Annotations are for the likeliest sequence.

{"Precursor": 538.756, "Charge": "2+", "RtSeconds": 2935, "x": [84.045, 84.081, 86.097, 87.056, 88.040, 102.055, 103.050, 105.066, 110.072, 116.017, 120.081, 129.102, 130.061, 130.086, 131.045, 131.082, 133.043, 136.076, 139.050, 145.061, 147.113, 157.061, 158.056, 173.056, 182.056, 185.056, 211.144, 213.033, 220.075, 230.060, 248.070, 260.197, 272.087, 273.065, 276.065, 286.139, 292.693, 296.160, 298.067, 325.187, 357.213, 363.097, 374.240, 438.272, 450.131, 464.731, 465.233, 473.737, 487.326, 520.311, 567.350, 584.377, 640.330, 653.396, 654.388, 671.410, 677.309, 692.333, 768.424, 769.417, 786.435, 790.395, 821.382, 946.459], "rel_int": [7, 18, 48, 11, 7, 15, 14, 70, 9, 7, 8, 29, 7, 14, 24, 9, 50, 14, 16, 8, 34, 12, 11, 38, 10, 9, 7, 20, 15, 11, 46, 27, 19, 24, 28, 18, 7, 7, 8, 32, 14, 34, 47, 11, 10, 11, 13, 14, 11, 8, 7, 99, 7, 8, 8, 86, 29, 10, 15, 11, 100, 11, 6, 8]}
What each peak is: y1 147.113, y2 260.197, y3 374.240, y4 487.326, y5 584.377, y5++ 292.693, y6 671.410, y7 786.435, y8 946.459, y8++ 473.737, b1 131.045, y1-H2O 129.102, y1-NH3 130.086, y3-NH3 357.213, y5-NH3 567.350, y6-H2O 653.396, y6-NH3 654.388, y7-H2O 768.424, y7-NH3 769.417, y8-H2O++ 464.731, b2-H2O 273.065, a1 103.050, int PL 211.144, int C[+57.0215]D-CO 248.070, int C[+57.0215]D 276.065, int PLN 325.187, int C[+57.0215]DS 363.097, int PLNL 438.272, imm(K-NH3) 84.081, imm(L/I) 86.097, imm(N) 87.056, imm(D) 88.040, imm(C(cam)) 133.043, y8-H2O++ 13C 465.233
First choice: [+43.0058]-SC[+57.0215]DSPLNLK (confident)
Intensity explained: 68%
Cleavages seen: 8 of 8
Species: Homo sapiens
Precursor neutral mass: 1075.497 Da

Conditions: Species sampled: Homo sapiens. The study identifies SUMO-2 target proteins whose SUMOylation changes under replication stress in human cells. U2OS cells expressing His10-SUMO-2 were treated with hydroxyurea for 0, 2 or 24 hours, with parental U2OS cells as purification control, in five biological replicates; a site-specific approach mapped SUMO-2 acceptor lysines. Experimental condition: strain: U2OS; treatment: untreated; time: 0 h; extract: His10-SUMO-2 conjugate purification (denaturing). Digestion enzyme: trypsin. Method used for fragmentation: HCD.